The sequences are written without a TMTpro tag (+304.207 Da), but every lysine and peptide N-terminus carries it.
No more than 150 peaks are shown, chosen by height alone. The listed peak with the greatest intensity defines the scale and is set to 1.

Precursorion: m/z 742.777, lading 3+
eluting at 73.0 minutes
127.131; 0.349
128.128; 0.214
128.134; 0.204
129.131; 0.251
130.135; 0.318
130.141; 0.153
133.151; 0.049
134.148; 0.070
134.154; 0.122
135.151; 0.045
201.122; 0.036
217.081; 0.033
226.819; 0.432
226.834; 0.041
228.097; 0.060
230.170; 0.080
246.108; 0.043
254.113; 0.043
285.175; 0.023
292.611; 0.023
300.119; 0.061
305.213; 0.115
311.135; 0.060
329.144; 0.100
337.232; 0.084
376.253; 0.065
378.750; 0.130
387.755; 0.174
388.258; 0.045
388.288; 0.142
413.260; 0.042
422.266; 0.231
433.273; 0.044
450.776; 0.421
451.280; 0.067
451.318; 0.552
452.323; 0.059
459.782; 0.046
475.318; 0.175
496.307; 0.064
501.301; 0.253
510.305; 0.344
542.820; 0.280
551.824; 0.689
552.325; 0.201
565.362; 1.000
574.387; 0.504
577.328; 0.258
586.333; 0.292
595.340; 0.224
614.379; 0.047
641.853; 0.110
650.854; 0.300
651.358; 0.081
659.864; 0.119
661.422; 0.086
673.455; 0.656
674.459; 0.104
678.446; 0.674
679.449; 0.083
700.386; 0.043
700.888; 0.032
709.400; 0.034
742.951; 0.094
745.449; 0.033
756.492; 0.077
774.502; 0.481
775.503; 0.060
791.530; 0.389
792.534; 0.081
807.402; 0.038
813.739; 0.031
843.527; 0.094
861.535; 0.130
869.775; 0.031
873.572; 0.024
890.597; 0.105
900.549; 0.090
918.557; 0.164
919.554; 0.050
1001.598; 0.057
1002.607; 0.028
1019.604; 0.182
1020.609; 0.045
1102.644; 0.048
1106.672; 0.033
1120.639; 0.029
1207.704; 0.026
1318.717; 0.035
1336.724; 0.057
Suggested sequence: AVVVTSGTTSEVLLNK
Confidence in the match: confident
Modified residues: only the fixed ones; Molecular formula: C86[13C]14H174N20[15N]4O31; Share of listed intensity explained: 60%; Cleavages seen: 14 of 15; Observed mass: 2225.309 Da; Order taken from the database: S10-E11
Explained peaks: y1 = 451.318, y2 = 565.362, y3 = 678.446, y4 = 791.530, y5 = 890.597, y7 = 1106.672, b1 = 376.253, b2 = 475.318, b3 = 574.387, b4 = 673.455, b5 = 774.502, b6 = 861.535, b7 = 918.557, b8 = 1019.604, b11 = 1336.724, y3-NH3 = 661.422, y4-NH3(2+) = 387.755, y5-NH3 = 873.572, b5-H2O = 756.492, b6-H2O = 843.527, b7-H2O = 900.549, b8-H2O = 1001.598, b9-H2O = 1102.644, b11-H2O = 1318.717, internal VT = 201.122, internal SE = 217.081, internal TSG-H2O = 228.097, internal TSG = 246.108, intact tag = 305.213, reporter = 127.131, reporter = 128.128, reporter = 128.134, reporter = 129.131, reporter = 130.135, reporter = 130.141, reporter = 133.151, reporter = 134.148, reporter = 134.154, reporter = 135.151, y4-NH3(2+) iso1 = 388.258, y1 iso1 = 452.323, b4 iso1 = 674.459, y3 iso1 = 679.449, b5 iso1 = 775.503, y4 iso1 = 792.534, b7 iso1 = 919.554, b8-H2O iso1 = 1002.607, b8 iso1 = 1020.609

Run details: Proteins were cut into peptides with trypsin. The spectra were recorded on Orbitrap Fusion Lumos.